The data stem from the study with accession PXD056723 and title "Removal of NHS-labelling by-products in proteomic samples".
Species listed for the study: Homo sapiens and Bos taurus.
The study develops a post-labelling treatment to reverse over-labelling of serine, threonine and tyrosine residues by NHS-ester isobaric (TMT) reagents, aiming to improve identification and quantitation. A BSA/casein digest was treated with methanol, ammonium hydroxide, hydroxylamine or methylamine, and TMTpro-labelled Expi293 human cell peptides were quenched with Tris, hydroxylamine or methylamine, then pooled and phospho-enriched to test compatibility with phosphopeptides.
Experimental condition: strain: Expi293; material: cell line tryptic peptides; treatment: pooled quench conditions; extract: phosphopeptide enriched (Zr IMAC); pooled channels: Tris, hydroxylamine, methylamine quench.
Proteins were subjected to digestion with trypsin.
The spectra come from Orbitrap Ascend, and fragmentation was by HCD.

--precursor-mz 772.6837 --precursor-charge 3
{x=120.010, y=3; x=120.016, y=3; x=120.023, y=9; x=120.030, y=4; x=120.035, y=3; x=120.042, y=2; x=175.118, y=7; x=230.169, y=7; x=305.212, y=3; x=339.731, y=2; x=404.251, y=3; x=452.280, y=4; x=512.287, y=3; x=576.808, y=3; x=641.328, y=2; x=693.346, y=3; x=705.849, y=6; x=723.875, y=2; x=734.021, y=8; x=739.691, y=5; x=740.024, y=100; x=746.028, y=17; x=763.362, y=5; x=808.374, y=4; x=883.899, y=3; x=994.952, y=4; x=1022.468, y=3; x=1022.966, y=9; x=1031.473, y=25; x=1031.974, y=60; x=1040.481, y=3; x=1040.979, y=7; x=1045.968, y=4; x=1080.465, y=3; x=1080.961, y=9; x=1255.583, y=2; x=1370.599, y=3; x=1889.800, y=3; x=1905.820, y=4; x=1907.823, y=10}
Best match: (tmtpro)-FGS(ph)DDEEESEEAK(tmtpro)R 99%
Mods: a TMTpro tag on the N-terminus, phosphorylation on S3 and a TMTpro tag on K13
Chemical formula: C81[13C]14H149N20[15N]4O40P
Precursor mass error: -6.9 ppm
Bonds covered: 9 of 13
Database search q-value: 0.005
Specificity: one end was not made by the enzyme
Residues whose order the peaks leave open: G2-D4, S9-E10, A12-K13
Fragment assignments: 175.118 (y1), 305.212 (intact tag), 339.731 (y3²⁺), 404.251 (y4²⁺), 452.280 (b1), 512.287 (y6²⁺), 576.808 (y7²⁺), 641.328 (y8²⁺), 693.346 (b4-H3PO4), 705.849 (y9²⁺), 740.024 (p-H3PO4³⁺), 763.362 (y10²⁺), 808.374 (b5-H3PO4), 883.899 (y13-H3PO4²⁺), 1022.468 (b13-H3PO4²⁺)